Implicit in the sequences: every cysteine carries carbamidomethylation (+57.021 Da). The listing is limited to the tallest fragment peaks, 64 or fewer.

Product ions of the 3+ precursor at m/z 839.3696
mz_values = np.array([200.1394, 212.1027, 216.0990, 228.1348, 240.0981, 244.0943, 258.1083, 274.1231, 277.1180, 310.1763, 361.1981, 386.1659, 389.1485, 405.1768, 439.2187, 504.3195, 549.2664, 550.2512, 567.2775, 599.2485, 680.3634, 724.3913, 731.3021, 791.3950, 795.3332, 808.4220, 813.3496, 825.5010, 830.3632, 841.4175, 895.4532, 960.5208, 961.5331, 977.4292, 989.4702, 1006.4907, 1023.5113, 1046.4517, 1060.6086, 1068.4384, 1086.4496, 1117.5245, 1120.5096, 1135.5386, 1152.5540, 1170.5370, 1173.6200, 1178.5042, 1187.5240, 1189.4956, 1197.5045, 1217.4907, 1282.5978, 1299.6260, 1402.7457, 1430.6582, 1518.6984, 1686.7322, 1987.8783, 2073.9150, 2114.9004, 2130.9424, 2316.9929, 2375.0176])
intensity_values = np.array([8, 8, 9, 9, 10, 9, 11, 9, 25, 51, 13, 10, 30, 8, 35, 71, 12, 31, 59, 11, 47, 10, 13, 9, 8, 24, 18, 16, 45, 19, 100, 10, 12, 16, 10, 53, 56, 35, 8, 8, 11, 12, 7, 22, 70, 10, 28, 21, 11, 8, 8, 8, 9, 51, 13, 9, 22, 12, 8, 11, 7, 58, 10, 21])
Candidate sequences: no peptide assigned
Neutral mass: 2515.087 Da

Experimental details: Organism of origin: Danio rerio. The proteins underwent trypsin digestion. What were the spectra measured on? Q Exactive HF. Processing: isotope clusters collapsed and converted to charge 1; other peaks left as measured.